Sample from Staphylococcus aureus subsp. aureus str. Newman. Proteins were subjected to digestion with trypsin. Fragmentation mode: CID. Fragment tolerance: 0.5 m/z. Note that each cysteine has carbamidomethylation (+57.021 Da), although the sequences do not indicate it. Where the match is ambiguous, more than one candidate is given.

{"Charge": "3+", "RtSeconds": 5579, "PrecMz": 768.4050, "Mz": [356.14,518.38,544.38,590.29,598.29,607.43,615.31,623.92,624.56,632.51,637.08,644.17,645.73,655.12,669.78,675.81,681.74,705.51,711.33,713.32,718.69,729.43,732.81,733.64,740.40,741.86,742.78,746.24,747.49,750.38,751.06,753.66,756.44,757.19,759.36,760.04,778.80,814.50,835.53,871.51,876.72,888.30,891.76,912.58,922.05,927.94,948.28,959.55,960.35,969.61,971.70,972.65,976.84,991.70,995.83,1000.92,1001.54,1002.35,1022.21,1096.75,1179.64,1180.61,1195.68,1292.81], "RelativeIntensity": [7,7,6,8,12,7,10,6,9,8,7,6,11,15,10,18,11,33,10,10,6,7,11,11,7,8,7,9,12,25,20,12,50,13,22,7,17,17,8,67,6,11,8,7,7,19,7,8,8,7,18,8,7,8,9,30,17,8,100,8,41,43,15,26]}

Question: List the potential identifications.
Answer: FLTSLNAFPVDRENPGPSTLK
Posterior probability: 0.99

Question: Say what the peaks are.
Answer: 544.38 b5-H2O+, 607.43 y11++, 681.74 b12++ or y19+++, 705.51 y13++, 729.43 b7-H2O+, 746.24 b13++, 747.49 b7+, 778.80 y14++, 814.50 y15++, 871.51 y16++, 927.94 y17++, 971.70 y18++, 991.70 b9+, 1022.21 y19++